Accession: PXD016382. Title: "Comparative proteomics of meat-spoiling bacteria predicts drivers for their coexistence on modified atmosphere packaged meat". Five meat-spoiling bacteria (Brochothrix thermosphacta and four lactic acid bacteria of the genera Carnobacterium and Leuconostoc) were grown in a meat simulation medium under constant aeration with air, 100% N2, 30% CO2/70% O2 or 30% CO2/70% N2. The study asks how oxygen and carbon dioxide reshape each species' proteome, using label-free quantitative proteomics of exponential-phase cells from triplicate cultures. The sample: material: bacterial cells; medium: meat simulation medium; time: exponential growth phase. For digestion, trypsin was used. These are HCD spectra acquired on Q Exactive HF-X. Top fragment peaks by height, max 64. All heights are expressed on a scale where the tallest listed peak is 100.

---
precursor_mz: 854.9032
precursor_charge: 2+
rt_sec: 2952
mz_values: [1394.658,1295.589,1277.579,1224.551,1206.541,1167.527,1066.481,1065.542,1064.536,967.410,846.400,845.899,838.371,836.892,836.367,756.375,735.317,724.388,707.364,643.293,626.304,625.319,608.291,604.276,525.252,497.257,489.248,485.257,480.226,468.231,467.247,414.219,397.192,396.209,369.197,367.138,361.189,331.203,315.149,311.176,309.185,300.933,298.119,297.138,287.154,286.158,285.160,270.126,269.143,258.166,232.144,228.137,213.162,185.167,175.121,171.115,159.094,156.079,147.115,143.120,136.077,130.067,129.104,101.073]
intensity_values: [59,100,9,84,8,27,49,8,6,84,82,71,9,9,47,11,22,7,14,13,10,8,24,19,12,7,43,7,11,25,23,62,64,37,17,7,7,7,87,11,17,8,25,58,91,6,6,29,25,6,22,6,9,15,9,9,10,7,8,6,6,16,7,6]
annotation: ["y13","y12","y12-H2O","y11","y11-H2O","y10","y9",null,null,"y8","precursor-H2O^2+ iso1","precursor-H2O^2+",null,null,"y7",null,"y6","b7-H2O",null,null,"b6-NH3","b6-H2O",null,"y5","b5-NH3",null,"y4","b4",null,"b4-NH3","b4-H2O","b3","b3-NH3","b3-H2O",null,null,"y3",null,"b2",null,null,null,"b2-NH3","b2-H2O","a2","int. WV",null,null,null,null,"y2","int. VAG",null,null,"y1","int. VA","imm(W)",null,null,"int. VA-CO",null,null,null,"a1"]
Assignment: QWVAGTVMTMDQEGR (firm)
Modified residues: none
Calculated mass: 1707.7709 Da
Share of listed intensity explained: 81%
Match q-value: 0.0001
Protein's organism: Carnobacterium maltaromaticum
Observed mass: 1707.792 Da
Residues whose order the peaks leave open: Q1-W2